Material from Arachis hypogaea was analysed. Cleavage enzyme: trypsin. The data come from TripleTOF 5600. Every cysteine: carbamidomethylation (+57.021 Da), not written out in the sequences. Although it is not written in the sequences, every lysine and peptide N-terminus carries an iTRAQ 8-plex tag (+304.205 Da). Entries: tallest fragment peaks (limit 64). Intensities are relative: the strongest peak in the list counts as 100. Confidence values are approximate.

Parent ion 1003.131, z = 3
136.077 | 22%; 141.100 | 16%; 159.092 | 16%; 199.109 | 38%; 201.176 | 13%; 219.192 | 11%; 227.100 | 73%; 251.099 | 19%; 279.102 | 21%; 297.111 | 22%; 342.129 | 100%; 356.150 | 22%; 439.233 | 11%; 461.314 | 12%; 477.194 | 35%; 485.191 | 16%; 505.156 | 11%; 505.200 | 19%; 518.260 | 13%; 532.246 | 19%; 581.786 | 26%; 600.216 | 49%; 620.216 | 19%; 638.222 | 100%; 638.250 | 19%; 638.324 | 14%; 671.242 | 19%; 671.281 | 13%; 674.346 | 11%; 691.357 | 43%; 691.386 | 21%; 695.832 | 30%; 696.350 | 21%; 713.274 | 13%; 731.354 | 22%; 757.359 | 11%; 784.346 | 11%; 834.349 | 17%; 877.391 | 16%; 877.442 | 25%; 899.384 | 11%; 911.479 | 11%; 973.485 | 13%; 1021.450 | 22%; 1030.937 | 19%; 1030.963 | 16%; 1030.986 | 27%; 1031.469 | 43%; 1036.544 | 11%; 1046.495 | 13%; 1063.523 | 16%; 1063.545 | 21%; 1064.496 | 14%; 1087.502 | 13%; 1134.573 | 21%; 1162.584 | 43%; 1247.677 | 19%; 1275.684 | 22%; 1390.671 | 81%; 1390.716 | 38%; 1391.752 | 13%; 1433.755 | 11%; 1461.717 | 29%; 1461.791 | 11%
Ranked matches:
* RDDGEWVLDAPEEEDIPVPEDYD [99%]
Formula: C124[13C]7H191N30[15N]O50
Calculated monoisotopic mass: 3006.3561 Da
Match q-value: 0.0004
Taxon: Arachis hypogaea
Measured neutral mass: 3006.371 Da
Identified fragments:
136.077 | 22% Y immonium; 141.100 | 16% ?; 159.092 | 16% W immonium; 199.109 | 38% ?; 201.176 | 13% ?; 219.192 | 11% ?; 227.100 | 73% ?; 251.099 | 19% ?; 279.102 | 21% y2-H2O; 297.111 | 22% y2; 342.129 | 100% int. PED; 356.150 | 22% ?; 439.233 | 11% ?; 461.314 | 12% b1; 477.194 | 35% ?; 485.191 | 16% ?; 505.156 | 11% ?; 505.200 | 19% ?; 518.260 | 13% ?; 532.246 | 19% b6(2+); 581.786 | 26% b7(2+); 600.216 | 49% ?; 620.216 | 19% y5-H2O; 638.222 | 100% y5; 638.250 | 19% ?; 638.324 | 14% b8(2+); 671.242 | 19% ?; 671.281 | 13% ?; 674.346 | 11% b3-NH3; 691.357 | 43% b3; 691.386 | 21% ?; 695.832 | 30% b9(2+); 696.350 | 21% ?; 713.274 | 13% ?; 731.354 | 22% b10(2+); 757.359 | 11% ?; 784.346 | 11% ?; 834.349 | 17% y7; 877.391 | 16% ?; 877.442 | 25% b5; 899.384 | 11% ?; 911.479 | 11% ?; 973.485 | 13% ?; 1021.450 | 22% ?; 1030.937 | 19% ?; 1030.963 | 16% b15(2+); 1030.986 | 27% ?; 1031.469 | 43% ?; 1036.544 | 11% ?; 1046.495 | 13% b6-NH3; 1063.523 | 16% b6; 1063.545 | 21% ?; 1064.496 | 14% ?; 1087.502 | 13% b16(2+); 1134.573 | 21% a7; 1162.584 | 43% b7; 1247.677 | 19% ?; 1275.684 | 22% b8; 1390.671 | 81% b9; 1390.716 | 38% ?; 1391.752 | 13% ?; 1433.755 | 11% ?; 1461.717 | 29% b10; 1461.791 | 11% ?